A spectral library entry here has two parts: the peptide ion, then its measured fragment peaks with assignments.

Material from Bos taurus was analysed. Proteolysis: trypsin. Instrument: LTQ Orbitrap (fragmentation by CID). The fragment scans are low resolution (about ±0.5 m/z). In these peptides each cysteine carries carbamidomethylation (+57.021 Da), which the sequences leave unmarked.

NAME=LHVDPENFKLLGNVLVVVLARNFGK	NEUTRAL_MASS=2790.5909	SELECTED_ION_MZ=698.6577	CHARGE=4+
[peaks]
(776.89 1.00) y21 3+ or b21 3+
(848.25 0.56) y23 3+
(815.27 0.18) y22 3+
(670.72 0.17)
(800.32 0.12) y15 2+
(857.32 0.10)
(856.60 0.10) y16 2+
(251.18 0.08) b2
(743.54 0.07) y14 2+
(805.68 0.06)
(904.71 0.05) y8
(920.93 0.04) y17 2+
(465.27 0.04)
(744.43 0.04)
(842.46 0.03)
(1003.83 0.03) y9
(788.93 0.03) b14 2+
(234.23 0.03)
(952.67 0.03) b8
(894.93 0.02)
(350.30 0.02) b3
(663.41 0.02)
(806.78 0.02)
(771.17 0.02)
(654.30 0.02) b11 2+
(777.89 0.02)
(994.55 0.02)
(739.64 0.02)
(780.25 0.02)
(621.46 0.02)
(765.72 0.02)
(789.56 0.02)
(845.49 0.02)
(614.34 0.02)
(564.28 0.01)
(604.47 0.01)
(839.78 0.01)
(711.36 0.01)
(1164.71 0.01)
(466.46 0.01)
(720.70 0.01)
(905.75 0.01) y8 M+1
(944.58 0.01)
(352.32 0.01)
(616.33 0.01)
(819.53 0.01)
(1215.98 0.01)
(1004.85 0.01) y9 M+1
(1102.67 0.01)
(1100.43 0.01)
(868.83 0.01)
(597.14 0.01)
(791.78 0.01)
(888.76 0.01)
(603.27 0.01)
(895.68 0.01)
(875.71 0.01)
Confidence: 99%

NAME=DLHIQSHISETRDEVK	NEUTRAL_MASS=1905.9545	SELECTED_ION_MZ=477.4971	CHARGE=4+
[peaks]
(554.80 1.00) b14 3+
(374.23 0.70) y6 2+
(560.61 0.66) y14 3+
(420.68 0.62)
(448.87 0.34)
(514.91 0.30) y13 3+
(246.13 0.27) y2
(717.73 0.25)
(416.28 0.22) b7 2+
(502.21 0.21)
(538.89 0.21) y9 2+
(511.88 0.20) b13 3+
(370.04 0.19)
(571.83 0.19) b10-H2O 2+
(402.26 0.18)
(831.56 0.18) b14 2+ or b7
(516.53 0.16) b9 2+
(374.88 0.15)
(580.77 0.14) b10 2+
(648.81 0.11)
(366.33 0.11) b3
(706.39 0.11)
(616.42 0.11)
(548.75 0.10)
(201.18 0.10) a2
(443.83 0.09)
(650.81 0.09) y11 2+
(587.82 0.09) b15 3+
(251.12 0.09)
(771.82 0.08) y13 2+
(694.34 0.08) b6
(642.40 0.08)
(348.36 0.08)
(393.52 0.07)
(562.84 0.07)
(652.96 0.07)
(832.32 0.07)
(767.13 0.07) b13 2+
(539.59 0.07)
(507.25 0.07)
(817.56 0.07)
(221.03 0.07)
(714.93 0.07) y12 2+
(607.51 0.07)
(718.55 0.07)
(405.29 0.07)
(545.32 0.07)
(357.23 0.06) y3-H2O
(517.67 0.06)
(450.23 0.06)
(549.46 0.06)
(543.02 0.06)
(358.83 0.06)
(581.45 0.06)
(601.33 0.06)
(368.91 0.06)
(302.19 0.06)
(223.01 0.05)
(451.32 0.05)
(505.93 0.05)
(583.48 0.05)
(373.20 0.05)
(593.95 0.05)
(222.08 0.05)
Confidence: 99%